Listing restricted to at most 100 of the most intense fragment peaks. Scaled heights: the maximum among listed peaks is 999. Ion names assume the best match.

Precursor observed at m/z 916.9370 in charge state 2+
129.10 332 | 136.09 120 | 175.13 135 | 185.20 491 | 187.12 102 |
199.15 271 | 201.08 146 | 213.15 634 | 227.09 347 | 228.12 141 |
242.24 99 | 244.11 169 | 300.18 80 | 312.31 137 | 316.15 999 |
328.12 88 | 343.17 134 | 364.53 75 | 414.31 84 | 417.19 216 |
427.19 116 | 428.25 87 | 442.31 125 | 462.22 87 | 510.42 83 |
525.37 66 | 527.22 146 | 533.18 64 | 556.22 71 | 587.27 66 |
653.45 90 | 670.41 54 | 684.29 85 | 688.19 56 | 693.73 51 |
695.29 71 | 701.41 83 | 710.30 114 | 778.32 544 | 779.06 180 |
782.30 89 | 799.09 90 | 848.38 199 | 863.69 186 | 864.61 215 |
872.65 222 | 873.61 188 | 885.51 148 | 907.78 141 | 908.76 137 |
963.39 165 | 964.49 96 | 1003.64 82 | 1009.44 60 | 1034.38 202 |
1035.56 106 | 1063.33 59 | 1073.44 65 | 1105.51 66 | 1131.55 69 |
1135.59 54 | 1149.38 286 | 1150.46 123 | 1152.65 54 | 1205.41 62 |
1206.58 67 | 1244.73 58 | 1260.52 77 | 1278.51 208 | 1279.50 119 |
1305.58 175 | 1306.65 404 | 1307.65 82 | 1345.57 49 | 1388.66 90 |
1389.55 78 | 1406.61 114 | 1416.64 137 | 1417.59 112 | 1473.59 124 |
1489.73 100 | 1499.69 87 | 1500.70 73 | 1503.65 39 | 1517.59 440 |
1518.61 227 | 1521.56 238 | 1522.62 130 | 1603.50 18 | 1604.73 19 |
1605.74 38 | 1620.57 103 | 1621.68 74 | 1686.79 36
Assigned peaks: 316.15 (y3+), 417.19 (y4+), 848.38 (y8+), 963.39 (y9+), 1034.38 (y10+), 1149.38 (y11+), 1278.51 (y12+), 1406.61 (y13+), 1521.56 (y14+), 1620.57 (y15+), 213.15 (b2+), 312.31 (b3+), 427.19 (b4+), 684.29 (b6+), 1345.57 (b12+), 1416.64 (b13+), 1517.59 (b14+), 201.08 (y2-H2O+), 1131.55 (y11-H2O+), 1260.52 (y12-H2O+), 1503.65 (y14-H2O+), 1603.50 (y15-NH3+), 782.30 (b7-NH3+), 1499.69 (b14-H2O+), 185.20 (a2+), 527.22 (a5+), 907.78 (prec-H2O++), 964.49 (y9+ iso1), 1035.56 (y10+ iso1), 1150.46 (y11+ iso1), 1279.50 (y12+ iso1), 1417.59 (b13+ iso1), 1518.61 (b14+ iso1), 1522.62 (y14+ iso1), 1621.68 (y15+ iso1)
First choice: LVVDQEDADGRFATPEA
Posterior probability: 99%
Other candidates: none found
PTMs: none | Elemental formula: C78H121N21O30 | Cleavages seen: 11 of 16 | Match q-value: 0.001 | Observed mass: 1831.859 Da

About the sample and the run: Enzyme used for proteolysis: trypsin. Fragment spectra were generated by HCD and measured on Orbitrap Fusion. Fragment tolerance: 0.5 m/z.